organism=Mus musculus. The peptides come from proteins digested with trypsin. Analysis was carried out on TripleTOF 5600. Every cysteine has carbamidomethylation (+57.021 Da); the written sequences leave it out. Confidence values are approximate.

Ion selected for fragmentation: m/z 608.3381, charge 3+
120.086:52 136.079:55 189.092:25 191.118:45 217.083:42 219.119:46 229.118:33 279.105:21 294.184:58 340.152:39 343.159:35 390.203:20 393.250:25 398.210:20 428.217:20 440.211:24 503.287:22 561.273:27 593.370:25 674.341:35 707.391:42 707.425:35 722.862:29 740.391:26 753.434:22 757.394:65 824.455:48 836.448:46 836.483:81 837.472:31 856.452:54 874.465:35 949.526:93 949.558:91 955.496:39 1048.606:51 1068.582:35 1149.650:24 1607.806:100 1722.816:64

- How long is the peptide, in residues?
  16 residues.

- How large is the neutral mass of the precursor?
  (m/z − 1.00728) × 3 = 1821.992 Da.

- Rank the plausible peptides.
  #1 AFVENITVLENSLVFK: almost certain

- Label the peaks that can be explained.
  {"y8": 949.53, "b7-H2O": 757.39, "y2": 294.18, "b8-H2O": 856.45, "y9": 1048.61, "y7": 836.45, "a2": 191.12, "b6": 674.34, "int. VEN": 343.16, "b8": 874.47, "b5": 561.27, "y3": 393.25, "y5": 593.37, "y10": 1149.65}